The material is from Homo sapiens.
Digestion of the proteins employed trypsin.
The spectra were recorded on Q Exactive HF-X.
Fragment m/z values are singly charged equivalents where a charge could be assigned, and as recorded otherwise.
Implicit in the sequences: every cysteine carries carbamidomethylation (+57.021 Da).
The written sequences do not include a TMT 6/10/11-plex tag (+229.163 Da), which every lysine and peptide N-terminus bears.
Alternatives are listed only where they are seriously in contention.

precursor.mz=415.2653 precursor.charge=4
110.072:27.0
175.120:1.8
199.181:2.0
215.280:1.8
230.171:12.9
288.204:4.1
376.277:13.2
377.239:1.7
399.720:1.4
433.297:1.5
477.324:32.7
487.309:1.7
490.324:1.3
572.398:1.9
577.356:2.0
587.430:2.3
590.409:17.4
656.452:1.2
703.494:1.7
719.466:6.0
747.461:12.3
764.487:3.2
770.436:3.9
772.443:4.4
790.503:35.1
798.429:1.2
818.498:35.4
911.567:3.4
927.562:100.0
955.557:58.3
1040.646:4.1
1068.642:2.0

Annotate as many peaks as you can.
mz,ion
376.277,y1
477.324,y2
590.409,y3
703.494,y4
587.430,b1
747.461,b2
818.498,b3
955.557,b4
1068.642,b5
572.398,y3-H2O
719.466,a2
790.503,a3
927.562,a4
1040.646,a5
110.072,imm H
230.171,tag ion

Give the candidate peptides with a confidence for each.
KCAHILTK - confident

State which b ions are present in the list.
b1, b2, b3, b4 and b5.

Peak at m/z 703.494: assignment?
m/z: 703.494 | Ion: y4 | Description: the last 4 residues (ILTK), charge 1+

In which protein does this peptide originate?
Coatomer subunit gamma-1 (COPG1, Q9Y678), residues 43 to 50.